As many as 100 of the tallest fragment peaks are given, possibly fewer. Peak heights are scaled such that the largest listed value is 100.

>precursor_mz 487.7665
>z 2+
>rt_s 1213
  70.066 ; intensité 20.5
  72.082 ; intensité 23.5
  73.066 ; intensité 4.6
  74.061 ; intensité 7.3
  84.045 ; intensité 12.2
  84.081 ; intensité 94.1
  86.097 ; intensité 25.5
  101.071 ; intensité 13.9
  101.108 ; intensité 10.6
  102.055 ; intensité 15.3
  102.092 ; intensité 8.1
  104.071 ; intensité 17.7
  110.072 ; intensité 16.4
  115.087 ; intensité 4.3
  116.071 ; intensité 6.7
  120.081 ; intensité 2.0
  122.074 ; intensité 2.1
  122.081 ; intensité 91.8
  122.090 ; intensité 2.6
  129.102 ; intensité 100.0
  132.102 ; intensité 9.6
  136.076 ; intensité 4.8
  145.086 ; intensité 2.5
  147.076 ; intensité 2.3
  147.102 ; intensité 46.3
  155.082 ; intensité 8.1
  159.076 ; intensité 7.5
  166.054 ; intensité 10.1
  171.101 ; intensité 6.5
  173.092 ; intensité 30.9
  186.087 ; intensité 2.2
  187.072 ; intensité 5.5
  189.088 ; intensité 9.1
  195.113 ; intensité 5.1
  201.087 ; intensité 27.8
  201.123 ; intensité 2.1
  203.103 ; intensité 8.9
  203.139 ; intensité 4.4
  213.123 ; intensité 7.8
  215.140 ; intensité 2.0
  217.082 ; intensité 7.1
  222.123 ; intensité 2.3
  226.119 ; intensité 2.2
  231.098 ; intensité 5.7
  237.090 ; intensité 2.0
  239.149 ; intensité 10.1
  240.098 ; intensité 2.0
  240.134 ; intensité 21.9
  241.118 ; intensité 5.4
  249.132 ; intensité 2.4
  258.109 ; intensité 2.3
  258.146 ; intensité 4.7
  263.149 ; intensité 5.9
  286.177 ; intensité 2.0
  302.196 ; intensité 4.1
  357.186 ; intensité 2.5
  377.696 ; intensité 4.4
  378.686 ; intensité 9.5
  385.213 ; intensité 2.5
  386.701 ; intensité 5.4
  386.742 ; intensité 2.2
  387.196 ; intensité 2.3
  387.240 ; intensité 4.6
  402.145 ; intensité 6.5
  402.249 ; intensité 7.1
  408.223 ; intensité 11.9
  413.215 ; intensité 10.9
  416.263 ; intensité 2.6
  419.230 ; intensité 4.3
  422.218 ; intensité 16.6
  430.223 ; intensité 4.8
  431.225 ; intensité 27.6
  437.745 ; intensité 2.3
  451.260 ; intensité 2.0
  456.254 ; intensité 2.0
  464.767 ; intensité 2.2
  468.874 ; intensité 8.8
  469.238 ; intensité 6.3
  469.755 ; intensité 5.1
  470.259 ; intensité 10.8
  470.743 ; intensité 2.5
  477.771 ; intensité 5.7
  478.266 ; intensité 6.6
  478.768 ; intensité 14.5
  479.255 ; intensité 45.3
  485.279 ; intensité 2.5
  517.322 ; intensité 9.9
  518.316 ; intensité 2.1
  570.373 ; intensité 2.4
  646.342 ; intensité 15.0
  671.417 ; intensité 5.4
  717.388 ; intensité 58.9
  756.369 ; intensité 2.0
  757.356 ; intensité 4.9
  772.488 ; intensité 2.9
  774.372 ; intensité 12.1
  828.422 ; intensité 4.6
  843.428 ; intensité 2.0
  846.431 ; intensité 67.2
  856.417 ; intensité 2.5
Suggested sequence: KEAETQRL
Probability correct: 0.99
Modified residues: none | Chemical formula: C40H71N13O15 | Calculated monoisotopic mass: 973.5193 Da | Precursor mass error: -0.8 ppm | Bonds covered: 5 of 7 | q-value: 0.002 | Neutral mass: 973.518 Da | Stretches of unproven order: E4-T5, Q6-R7
Fragment matches:
* 74.061 = Imm-T
* 84.045 = Imm-E-H2O
* 84.081 = Imm-K-NH3
* 86.097 = Imm-L/I
* 101.071 = Imm-Q
* 101.108 = a1
* 102.055 = Imm-E
* 132.102 = y1
* 240.134 = b2-H2O
* 241.118 = b2-NH3
* 258.146 = b2
* 413.215 = b7-H2O^2
* 416.263 = y3
* 422.218 = b7^2
* 478.768 = precursor-H2O^2
* 479.255 = precursor-NH3^2
* 646.342 = y5
* 717.388 = y6
* 828.422 = y7-H2O
* 843.428 = b7
* 846.431 = y7

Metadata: Organism: Homo sapiens. Recorded for this sample: strain: HMy2.C1R transfected with HLA-B*40:02; material: B lymphoblastoid cells; extract: HLA class I-bound peptides (W6/32 immunoaffinity, acid elution). A protease was not used on the sample before the peptides were measured. The peptide ions were fragmented by HCD; the mass spectrometer was Q Exactive.